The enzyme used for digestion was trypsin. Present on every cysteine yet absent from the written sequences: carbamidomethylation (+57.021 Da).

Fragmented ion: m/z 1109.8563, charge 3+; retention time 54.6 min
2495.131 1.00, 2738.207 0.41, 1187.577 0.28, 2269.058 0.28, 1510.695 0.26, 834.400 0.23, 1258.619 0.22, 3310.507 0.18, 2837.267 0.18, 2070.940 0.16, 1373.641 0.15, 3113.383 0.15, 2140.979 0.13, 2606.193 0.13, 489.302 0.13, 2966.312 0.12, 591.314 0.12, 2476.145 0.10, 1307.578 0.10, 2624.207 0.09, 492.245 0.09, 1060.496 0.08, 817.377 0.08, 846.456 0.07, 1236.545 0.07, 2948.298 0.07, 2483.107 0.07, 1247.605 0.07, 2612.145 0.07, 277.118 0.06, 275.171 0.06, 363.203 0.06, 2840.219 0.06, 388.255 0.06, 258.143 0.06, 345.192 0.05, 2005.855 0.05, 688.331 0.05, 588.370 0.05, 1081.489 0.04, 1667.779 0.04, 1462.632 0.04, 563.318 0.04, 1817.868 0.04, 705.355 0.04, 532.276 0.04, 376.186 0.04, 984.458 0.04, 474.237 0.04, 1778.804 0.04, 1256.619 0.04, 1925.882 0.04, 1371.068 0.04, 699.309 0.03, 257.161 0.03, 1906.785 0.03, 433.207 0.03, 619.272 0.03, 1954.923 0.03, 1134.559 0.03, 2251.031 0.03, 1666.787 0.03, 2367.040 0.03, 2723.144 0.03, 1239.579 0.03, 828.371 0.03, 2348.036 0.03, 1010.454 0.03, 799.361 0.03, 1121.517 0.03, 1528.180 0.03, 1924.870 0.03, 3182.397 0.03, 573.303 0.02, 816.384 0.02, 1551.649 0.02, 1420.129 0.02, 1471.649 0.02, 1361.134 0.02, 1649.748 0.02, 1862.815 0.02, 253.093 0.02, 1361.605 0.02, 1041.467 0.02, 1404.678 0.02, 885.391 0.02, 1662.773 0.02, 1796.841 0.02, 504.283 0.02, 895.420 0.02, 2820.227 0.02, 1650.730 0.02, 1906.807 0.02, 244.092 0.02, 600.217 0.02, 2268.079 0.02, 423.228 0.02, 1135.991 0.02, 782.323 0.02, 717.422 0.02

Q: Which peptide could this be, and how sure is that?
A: SKFEVNEPEPVFEEGVHDAPEDEEVTLQK
Match confidence: very strong

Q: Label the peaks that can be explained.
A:
internal NE: 244.092
internal HD: 253.093
y2-H2O: 257.161
y2-NH3: 258.143
y2: 275.171
internal FE: 277.118
b3-H2O: 345.192
b3: 363.203
internal FEV: 376.186
y3: 388.255
b4-H2O: 474.237
y4: 489.302
b4: 492.245
internal KFEV: 504.283
a5: 563.318
b5-H2O: 573.303
y5: 588.370
b5: 591.314
internal PEDEE: 600.217
b6-NH3: 688.331
b6: 705.355
y6: 717.422
b7-H2O: 816.384
b7-NH3: 817.377
b7: 834.400
y7: 846.456
b9: 1060.496
y10: 1187.577
b11-NH3: 1239.579
b11: 1256.619
y11: 1258.619
b24-H2O 2+: 1361.605
y12: 1373.641
b25 2+: 1420.129
y13: 1510.695
y15-NH3: 1649.748
y15: 1666.787
y15 M+1: 1667.779
y16-NH3: 1778.804
b16: 1817.868
y17: 1924.870
y17 M+1: 1925.882
b17: 1954.923
b19: 2140.979
y20-NH3: 2251.031
y20: 2268.079
y22-H2O: 2476.145
y23-NH3: 2606.193
b24-NH3: 2723.144
y26-NH3: 2948.298